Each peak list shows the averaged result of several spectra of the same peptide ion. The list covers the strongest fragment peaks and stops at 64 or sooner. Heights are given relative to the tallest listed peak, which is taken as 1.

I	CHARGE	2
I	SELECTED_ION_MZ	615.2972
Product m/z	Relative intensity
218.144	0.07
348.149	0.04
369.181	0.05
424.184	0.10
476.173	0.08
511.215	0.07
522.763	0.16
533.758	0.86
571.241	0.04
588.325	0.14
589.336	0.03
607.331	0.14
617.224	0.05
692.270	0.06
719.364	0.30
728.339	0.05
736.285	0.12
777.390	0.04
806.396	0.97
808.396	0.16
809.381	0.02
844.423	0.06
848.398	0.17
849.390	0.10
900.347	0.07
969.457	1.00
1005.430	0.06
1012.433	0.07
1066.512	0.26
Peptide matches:
  YPYSMQEIAK (firm)
PTMs: none; Chemical formula: C56H84N12O17S; Intensity explained: 77%
Interpreted peaks: 218.144 (y2) | 348.149 (int PYS) | 424.184 (b3) | 476.173 (int SMQE) | 511.215 (b4) | 533.758 (y9++) | 588.325 (y5) | 589.336 (y5 isotope) | 719.364 (y6) | 736.285 (int PYSMQE) | 806.396 (y7) | 969.457 (y8) | 1012.433 (b8) | 1066.512 (y9)

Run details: Species: Zea mays. The method of fragmentation was CID.